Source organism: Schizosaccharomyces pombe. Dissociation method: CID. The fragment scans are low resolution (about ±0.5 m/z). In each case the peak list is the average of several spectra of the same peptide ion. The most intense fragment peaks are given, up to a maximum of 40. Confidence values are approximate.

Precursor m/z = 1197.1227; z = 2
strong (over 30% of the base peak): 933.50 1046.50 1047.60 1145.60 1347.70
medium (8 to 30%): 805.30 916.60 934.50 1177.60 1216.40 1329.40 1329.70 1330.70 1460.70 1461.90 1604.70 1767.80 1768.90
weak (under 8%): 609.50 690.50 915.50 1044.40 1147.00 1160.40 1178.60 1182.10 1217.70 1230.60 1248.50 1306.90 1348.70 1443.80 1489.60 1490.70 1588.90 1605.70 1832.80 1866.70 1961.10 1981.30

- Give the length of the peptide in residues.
  The peptide is 21 residues long.

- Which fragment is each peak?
  y6+ (690.50), y7+ (805.30), y8+ (933.50), y9+ (1046.50), y10+ (1145.60), y11+ (1216.40), y12+ (1329.70), y13+ (1489.60), y14+ (1604.70), y15+ (1767.80), y16+ (1866.70), b10+ (1177.60), b11+ (1248.50), b12+ (1347.70), b13+ (1460.70), b14+ (1588.90), y8-H2O+ (915.50), b6-NH3+ (609.50), b10-NH3+ (1160.40), b11-H2O+ (1230.60), b13-NH3+ (1443.80), y8+ isotope (934.50), y9+ isotope (1047.60), b10+ isotope (1178.60), b12+ isotope (1348.70), y13+ isotope (1490.70), y14+ isotope (1605.70), y15+ isotope (1768.90)

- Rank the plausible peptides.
  LSLVNVYDC(+57.02)IAVLQDQQSTVK
Estimated confidence: 99%
Competing matches: none found

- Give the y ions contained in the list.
  y6, y7, y8, y9, y10, y11, y12, y13, y14, y15 and y16.